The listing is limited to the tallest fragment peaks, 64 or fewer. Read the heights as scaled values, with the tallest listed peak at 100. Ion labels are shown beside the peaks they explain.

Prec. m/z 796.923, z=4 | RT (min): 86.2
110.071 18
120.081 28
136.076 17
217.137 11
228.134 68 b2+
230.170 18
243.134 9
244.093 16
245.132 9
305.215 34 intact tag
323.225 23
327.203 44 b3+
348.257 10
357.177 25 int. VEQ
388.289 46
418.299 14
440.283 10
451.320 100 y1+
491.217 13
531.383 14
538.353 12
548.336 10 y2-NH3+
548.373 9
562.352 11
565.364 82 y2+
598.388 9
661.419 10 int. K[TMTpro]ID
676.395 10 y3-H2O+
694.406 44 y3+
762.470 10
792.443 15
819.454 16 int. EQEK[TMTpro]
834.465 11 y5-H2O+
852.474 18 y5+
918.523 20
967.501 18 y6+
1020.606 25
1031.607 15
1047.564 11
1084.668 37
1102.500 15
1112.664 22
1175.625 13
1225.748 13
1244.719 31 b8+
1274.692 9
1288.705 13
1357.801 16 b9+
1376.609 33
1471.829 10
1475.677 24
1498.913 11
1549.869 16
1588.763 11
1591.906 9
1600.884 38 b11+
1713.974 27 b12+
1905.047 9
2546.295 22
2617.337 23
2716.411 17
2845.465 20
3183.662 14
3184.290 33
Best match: LNVVEQEK[TMTpro]IDQLMIEMDGTENK[TMTpro] [almost certain]
Mods: a TMTpro tag on K8 and a TMTpro tag on K22; Molecular formula: C124[13C]14H232N30[15N]4O46S2; Backbone bonds with an ion: 11 of 21; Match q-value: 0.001

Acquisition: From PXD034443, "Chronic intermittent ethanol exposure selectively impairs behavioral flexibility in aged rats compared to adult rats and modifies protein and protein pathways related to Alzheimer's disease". The sample was obtained from Rattus norvegicus. Digested with trypsin. Run on Q Exactive HF.